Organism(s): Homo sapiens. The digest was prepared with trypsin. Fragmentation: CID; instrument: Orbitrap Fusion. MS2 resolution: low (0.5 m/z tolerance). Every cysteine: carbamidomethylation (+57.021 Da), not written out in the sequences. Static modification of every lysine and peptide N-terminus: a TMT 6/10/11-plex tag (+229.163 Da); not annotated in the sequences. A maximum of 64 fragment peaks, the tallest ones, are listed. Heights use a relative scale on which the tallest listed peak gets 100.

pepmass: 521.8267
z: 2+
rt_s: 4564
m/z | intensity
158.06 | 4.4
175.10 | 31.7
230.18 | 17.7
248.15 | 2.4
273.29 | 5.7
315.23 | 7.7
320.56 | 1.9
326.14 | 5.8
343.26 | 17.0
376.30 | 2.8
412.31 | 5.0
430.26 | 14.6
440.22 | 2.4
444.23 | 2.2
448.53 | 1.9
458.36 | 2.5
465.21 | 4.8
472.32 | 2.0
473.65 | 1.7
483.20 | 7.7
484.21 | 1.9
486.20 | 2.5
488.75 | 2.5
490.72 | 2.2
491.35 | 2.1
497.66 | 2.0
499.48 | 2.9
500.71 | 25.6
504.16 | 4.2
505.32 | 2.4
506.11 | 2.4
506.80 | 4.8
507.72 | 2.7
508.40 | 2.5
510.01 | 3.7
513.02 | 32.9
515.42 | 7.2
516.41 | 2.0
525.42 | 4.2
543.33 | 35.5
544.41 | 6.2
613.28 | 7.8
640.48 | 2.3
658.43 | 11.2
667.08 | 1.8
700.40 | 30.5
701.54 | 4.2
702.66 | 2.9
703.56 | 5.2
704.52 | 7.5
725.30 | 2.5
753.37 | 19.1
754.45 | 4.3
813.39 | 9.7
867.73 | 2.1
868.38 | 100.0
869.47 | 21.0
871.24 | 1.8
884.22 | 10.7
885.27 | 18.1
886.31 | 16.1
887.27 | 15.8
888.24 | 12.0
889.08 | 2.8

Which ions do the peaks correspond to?
- 158.06: y1-NH3
- 175.10: y1
- 315.23: a1
- 343.26: b1
- 412.31: b2-H2O
- 430.26: b2
- 483.20: y4-NH3
- 484.21: y4-NH3 M+1
- 513.02: precursor-H2O 2+
- 515.42: a3
- 525.42: b3-H2O
- 543.33: b3
- 544.41: b3 M+1
- 613.28: y5
- 640.48: b4
- 700.40: y6
- 701.54: y6 M+1
- 753.37: b5
- 754.45: b5 M+1
- 868.38: b6
- 869.47: b6 M+1

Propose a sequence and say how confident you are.
1) LSLPLDR: 0.99

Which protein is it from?
Bifunctional heparan sulfate N-deacetylase/N-sulfotransferase 1 (NDST1, P52848), residues 306 to 312.

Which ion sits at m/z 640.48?
m/z 640.48 is identified as b4, representing the first 4 residues (LSLP), charge 1+.

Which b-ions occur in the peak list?
b1, b2, b3, b4, b5 and b6.

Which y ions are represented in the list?
y1, y5 and y6.